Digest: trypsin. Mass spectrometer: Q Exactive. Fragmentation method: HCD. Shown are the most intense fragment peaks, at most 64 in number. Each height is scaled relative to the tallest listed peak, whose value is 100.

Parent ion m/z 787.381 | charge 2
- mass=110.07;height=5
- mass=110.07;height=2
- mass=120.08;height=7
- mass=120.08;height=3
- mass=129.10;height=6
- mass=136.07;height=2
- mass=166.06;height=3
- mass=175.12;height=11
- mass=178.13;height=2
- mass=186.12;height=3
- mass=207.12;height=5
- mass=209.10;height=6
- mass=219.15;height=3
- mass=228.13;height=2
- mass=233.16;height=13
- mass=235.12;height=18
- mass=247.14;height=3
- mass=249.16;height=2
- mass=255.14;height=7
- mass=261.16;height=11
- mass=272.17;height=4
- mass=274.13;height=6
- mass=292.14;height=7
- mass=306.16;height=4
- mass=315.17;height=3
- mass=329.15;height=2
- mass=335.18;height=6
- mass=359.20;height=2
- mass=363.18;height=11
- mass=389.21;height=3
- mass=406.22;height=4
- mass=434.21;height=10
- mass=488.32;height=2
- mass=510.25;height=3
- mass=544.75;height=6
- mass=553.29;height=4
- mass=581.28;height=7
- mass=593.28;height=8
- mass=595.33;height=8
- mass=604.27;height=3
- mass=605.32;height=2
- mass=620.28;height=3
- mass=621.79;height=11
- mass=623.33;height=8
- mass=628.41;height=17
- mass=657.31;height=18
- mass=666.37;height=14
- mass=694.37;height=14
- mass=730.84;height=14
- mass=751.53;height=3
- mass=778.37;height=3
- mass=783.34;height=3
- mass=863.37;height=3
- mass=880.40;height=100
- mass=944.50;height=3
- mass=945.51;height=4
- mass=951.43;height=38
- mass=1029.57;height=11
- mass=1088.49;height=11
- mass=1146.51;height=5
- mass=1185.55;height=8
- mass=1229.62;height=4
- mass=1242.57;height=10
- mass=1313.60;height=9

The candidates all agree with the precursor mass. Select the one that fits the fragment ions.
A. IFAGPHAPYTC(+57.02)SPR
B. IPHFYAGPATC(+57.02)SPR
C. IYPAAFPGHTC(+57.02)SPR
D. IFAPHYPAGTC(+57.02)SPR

Answer: A
Matching b and y ions: 20 for A, 5 for B, 5 for C and 10 for D.

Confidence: 0.99
Identified fragments: 110.07 is immonium H, 120.08 is immonium F, 136.07 is immonium Y, 175.12 is y1, 233.16 is a2, 255.14 is y2-NH3, 261.16 is b2, 272.17 is y2, 292.14 is internal GPH, 306.16 is internal PHA, 359.20 is y3, 363.18 is internal AGPH, 389.21 is b4, 544.75 is y9++, 593.28 is y10++, 595.33 is a6, 605.32 is b6-H2O, 620.28 is y5, 621.79 is y11++, 623.33 is b6, 657.31 is y12++, 666.37 is a7, 694.37 is b7, 730.84 is y13++, 778.37 is parent-H2O++, 783.34 is y6, 863.37 is y7-NH3, 880.40 is y7, 951.43 is y8, 1088.49 is y9, 1185.55 is y10, 1242.57 is y11, 1313.60 is y12